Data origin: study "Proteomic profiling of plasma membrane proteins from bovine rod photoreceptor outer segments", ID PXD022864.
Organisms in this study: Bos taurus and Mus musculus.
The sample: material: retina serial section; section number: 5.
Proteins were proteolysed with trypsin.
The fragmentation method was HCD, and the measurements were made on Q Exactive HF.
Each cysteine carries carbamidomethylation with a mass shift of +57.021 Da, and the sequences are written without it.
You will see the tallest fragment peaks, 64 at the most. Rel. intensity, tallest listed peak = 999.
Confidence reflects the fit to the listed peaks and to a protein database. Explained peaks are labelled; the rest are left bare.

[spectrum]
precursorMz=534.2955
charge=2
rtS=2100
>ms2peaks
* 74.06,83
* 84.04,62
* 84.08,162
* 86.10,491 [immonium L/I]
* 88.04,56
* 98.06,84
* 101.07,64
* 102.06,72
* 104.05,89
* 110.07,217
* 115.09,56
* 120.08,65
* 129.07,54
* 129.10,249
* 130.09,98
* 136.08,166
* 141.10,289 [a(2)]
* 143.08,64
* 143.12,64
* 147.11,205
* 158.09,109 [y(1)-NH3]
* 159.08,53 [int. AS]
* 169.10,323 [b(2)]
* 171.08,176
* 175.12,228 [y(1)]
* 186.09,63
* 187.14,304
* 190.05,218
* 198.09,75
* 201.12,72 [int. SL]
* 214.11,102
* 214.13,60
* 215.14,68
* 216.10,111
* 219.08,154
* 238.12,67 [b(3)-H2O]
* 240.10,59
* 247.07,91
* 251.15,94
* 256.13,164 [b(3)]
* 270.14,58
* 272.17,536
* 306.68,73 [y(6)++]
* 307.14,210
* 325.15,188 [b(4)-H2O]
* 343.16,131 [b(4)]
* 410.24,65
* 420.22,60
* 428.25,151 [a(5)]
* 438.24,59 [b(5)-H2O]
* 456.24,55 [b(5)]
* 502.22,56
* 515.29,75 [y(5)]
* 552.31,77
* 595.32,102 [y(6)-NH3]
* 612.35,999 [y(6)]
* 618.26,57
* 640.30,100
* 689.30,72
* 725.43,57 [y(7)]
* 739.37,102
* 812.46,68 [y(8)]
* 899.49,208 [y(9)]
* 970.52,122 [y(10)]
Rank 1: PASSLPPGSVR (0.99)
Formula: C46H78N14O15; Mass error: -0.6 ppm; Explained intensity: 46%; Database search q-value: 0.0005; Protein match: Ensconsin (Map7, O88735); Protein positions: 346-356